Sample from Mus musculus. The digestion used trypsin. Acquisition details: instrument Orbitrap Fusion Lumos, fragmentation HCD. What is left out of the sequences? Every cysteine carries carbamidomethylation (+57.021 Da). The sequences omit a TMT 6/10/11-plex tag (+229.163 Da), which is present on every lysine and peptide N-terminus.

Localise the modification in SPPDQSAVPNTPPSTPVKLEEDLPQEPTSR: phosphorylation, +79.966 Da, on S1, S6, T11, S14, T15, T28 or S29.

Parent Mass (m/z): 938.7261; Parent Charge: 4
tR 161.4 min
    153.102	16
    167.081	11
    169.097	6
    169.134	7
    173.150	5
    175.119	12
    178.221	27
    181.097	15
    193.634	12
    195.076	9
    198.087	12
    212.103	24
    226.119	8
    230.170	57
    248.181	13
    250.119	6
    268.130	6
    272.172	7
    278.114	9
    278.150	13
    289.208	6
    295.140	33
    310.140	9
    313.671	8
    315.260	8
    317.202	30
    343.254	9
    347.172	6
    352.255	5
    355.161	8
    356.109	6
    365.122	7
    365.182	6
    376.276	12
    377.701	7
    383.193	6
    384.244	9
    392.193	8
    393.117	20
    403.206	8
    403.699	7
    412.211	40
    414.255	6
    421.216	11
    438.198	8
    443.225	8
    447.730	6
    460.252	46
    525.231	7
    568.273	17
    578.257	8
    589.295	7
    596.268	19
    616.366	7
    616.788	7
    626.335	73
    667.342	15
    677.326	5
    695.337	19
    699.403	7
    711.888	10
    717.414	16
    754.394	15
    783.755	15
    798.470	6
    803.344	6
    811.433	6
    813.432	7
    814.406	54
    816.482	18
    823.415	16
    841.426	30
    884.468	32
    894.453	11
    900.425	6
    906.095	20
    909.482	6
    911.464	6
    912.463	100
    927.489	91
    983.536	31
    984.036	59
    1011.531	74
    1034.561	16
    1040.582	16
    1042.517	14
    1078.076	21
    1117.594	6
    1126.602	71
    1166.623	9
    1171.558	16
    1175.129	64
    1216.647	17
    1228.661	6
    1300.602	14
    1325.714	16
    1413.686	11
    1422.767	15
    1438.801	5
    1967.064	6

The modification lies on T11, hence SPPDQSAVPNT[Phospho]PPSTPVKLEEDLPQEPTSR. The evidence from y17++ at 1078.076, y18++ at 1126.602 and y19++ at 1175.129 fits T11 and not S14. The assignment to T11 agrees with y17++ at 1078.076, y18++ at 1126.602 and y19++ at 1175.129, while the assignment to T15 does not. T11, not S6, is consistent with b6 at 841.426, b7 at 912.463 and b8 at 1011.531.

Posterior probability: 0.99
Explained peaks: 912.463 is b7, 927.489 is y8, 1011.531 is b8, 626.335 is b4, 1126.602 is y18++, 1175.129 is y19++, 984.036 is y15++, 230.170 is cleaved tag, 814.406 is y7, 460.252 is y4, 884.468 is a7, 983.536 is a8, 841.426 is b6, 317.202 is b1, 212.103 is int. PN, 1078.076 is y17++, 393.117 is int. PNT[Phospho], 596.268 is int. PPDQSA, 1216.647 is y20-H3PO4++, 1171.558 is y10, 823.415 is b6-H2O, 1034.561 is y16++, 754.394 is b5, 783.755 is y19+++, 1042.517 is y9, 1300.602 is y11, 175.119 is y1, 894.453 is b7-H2O, 1413.686 is y12, 310.140 is int. PPD, 1166.623 is y19-NH3++, 438.198 is int. PPDQ, 443.225 is y4-NH3, 226.119 is int. PQ, 355.161 is int. PQE, 525.231 is int. PPDQS, 589.295 is y5, 813.432 is a6, 289.208 is a1, 909.482 is y8-H2O, 1117.594 is y18-H2O++, 383.193 is int. PPST, 414.255 is b2, 1967.064 is y15